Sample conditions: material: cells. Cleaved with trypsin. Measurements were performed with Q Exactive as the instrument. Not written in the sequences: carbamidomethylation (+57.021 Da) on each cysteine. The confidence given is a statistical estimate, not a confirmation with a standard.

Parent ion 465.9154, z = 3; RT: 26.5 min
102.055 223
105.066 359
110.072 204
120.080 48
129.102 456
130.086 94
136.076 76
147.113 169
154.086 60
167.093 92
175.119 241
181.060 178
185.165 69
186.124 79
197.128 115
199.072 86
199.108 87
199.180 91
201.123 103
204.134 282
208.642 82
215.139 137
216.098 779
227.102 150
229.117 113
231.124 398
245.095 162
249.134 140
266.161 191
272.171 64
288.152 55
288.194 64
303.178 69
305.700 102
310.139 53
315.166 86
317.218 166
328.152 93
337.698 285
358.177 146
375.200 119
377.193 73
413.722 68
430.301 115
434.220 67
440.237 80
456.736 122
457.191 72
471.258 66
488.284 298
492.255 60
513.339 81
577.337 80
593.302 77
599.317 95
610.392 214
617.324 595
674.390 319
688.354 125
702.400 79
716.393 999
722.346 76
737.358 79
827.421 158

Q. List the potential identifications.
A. KHPETEPM[+15.9949]IIGK
Estimated probability: 0.99

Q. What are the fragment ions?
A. immonium E 102.055, immonium H 110.072, y1-H2O 129.102, y1-NH3 130.086, y1 147.113, y2-H2O 186.124, y2 204.134, b2-NH3 249.134, b2 266.161, b5-H2O++ 288.152, y6-CH4SO++ 305.700, internal PET-H2O 310.139, y3 317.218, internal PET 328.152, y6++ 337.698, internal PM[+15.9949]I 358.177, y4 430.301, internal PETE 457.191, b4 492.255, y5-CH4SO 513.339, y5 577.337, b5 593.302, y6-CH4SO 610.392, y6 674.390, b6 722.346
Further peaks fit a co-eluting peptide: SQVELAER (2+, m/z 466.25): y1 175.119, b2 216.098, b3 315.166, y3 375.200, y4 488.284, y5 617.324, y6 716.393